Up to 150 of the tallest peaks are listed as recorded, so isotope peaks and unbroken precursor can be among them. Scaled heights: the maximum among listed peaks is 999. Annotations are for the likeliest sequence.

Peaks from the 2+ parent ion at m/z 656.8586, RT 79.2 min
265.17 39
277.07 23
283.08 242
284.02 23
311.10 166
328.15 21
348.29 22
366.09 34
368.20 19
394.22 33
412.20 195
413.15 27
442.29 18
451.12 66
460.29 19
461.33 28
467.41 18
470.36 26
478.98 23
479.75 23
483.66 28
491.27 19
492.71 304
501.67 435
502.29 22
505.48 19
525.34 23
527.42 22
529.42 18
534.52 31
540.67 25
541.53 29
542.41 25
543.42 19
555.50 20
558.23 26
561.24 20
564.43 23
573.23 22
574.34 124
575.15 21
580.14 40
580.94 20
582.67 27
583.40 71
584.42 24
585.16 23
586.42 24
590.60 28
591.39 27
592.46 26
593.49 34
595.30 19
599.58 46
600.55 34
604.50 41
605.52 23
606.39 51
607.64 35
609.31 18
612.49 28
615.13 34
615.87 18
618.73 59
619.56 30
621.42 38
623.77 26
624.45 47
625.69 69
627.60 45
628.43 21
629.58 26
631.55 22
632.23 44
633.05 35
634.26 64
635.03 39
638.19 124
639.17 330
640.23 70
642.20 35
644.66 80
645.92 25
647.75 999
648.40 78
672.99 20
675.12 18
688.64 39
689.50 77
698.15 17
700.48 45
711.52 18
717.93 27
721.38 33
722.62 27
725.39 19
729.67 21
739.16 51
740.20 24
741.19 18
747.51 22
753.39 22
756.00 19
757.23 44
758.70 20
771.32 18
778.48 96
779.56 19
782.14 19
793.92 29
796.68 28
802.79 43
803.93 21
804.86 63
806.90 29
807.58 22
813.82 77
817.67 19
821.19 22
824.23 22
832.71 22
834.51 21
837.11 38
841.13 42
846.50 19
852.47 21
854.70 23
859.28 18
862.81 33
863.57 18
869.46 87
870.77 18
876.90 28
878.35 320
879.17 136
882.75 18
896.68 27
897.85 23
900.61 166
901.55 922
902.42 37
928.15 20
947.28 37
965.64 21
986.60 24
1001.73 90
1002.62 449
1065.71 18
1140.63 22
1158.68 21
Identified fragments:
ion	m/z
y_3	348.29
y_4	461.33
y_6	689.50
y_8	901.55
y_9	1002.62
y_9 2+	501.67
b_2	311.10
b_3	412.20
b_7	852.47
b_10	1158.68
b_3-H2O	394.22
b_10-H2O	1140.63
a_2	283.08
y_5 or y_10-H2O 2+	574.34
precursor-H2O 2+	647.75
b_3 isotope	413.15
y_8 isotope	902.42
Top hit: FYTPDDIIGK[+8.0142]K[+8.0142]
How sure: high, 99%
Could also be: none found
Modified residues: a heavy SILAC label on K10 and a heavy SILAC label on K11 | Calculated monoisotopic mass: 1311.7046 Da | Precursor error: -1.4 ppm | Bonds covered: 6 of 10 | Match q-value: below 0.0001 | Source protein: Methionine--tRNA ligase (metG, P67578)

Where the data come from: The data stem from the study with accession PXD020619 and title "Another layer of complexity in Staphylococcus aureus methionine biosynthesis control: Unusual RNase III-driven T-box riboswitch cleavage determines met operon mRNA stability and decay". Source organism: Staphylococcus aureus subsp. aureus str. Newman. Proteolysis was carried out with trypsin. Fragmentation by CID. Fragments were measured at unit resolution, so match them within 0.5 m/z.